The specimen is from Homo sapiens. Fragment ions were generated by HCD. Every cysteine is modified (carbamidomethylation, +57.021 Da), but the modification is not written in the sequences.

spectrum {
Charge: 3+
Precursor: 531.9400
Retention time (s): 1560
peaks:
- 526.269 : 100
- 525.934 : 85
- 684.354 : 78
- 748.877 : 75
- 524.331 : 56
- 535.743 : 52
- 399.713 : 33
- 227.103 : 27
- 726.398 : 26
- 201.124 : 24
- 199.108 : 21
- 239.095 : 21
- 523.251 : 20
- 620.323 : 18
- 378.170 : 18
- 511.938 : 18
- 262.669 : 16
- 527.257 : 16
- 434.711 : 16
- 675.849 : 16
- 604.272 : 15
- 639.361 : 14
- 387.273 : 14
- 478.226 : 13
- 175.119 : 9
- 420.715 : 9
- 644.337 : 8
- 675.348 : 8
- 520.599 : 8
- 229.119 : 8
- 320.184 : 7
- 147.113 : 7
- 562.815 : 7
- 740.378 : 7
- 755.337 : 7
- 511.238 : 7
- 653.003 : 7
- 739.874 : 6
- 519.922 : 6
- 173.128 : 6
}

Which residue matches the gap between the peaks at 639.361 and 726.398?
Peak-to-peak difference 87.037; matches serine (S), residue mass 87.032.

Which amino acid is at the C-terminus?
R (arginine).

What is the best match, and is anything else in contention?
{"PEQDREISDHVLR": 0.99}

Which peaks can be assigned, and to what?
[(175.119, "y1+"), (387.273, "y3+"), (524.331, "y4+"), (262.669, "y4++"), (639.361, "y5+"), (320.184, "y5++"), (726.398, "y6+"), (562.815, "y9++"), (620.323, "y10++"), (684.354, "y11++"), (748.877, "y12++"), (227.103, "b2+"), (755.337, "b6+"), (378.170, "b6++"), (434.711, "b7++"), (478.226, "b8++"), (535.743, "b9++"), (604.272, "b10++"), (675.348, "y11-H2O++"), (675.849, "y11-NH3++"), (739.874, "y12-H2O++"), (199.108, "a2+"), (525.934, "parent-H2O+++"), (526.269, "parent-NH3+++"), (173.128, "internal IS-CO"), (201.124, "internal IS"), (740.378, "y12-H2O++ isotope")]

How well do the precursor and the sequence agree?
Referenced to the computed m/z of 531.9375, the error is +4.7 ppm.

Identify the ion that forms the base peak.
The identity of the m/z 526.269 peak is parent-NH3+++: the whole peptide after loss of ammonia.